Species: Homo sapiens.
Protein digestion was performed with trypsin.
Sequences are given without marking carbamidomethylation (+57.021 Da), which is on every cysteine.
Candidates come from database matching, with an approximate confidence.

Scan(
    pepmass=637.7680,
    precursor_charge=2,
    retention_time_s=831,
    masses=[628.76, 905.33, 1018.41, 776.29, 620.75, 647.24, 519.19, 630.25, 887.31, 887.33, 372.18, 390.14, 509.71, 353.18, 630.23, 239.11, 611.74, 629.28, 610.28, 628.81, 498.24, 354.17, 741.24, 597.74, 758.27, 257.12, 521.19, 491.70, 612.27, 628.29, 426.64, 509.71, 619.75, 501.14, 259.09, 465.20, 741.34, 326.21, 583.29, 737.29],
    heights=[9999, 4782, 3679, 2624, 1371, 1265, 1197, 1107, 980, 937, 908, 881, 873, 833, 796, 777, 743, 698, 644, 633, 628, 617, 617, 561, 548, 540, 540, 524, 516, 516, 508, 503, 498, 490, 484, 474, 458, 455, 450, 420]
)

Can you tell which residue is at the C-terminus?
Lysine, written K.

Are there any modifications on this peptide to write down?
Yes. Modification(s): phosphorylation on Y8.

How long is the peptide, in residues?
The peptide has 9 residues.

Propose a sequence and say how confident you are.
QQLEEQEY(+79.97)K - almost certain

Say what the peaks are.
mz,ion
239.11,b2-H2O
257.12,b2
353.18,b3-NH3
354.17,int. LEE-H2O
372.18,int. LEE
390.14,y2
501.14,int. QEY(+79.97)
509.71,y7²⁺
519.19,y3
610.28,b5-H2O
628.29,b5
628.76,p-H2O²⁺
647.24,y4
758.27,y5-H2O
776.29,y5
887.31,y6-H2O
905.33,y6
1018.41,y7

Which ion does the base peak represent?
Assignment for m/z 628.76: p-H2O²⁺, i.e. the whole peptide after loss of water.

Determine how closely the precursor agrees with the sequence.
The mass error is -1.0 ppm, as the calculated m/z is 637.7687.

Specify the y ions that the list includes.
y2, y3, y4, y5, y6 and y7.

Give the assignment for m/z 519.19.
The ion observed at m/z 519.19 is y3. It represents the last 3 residues (EYK), charge 1+.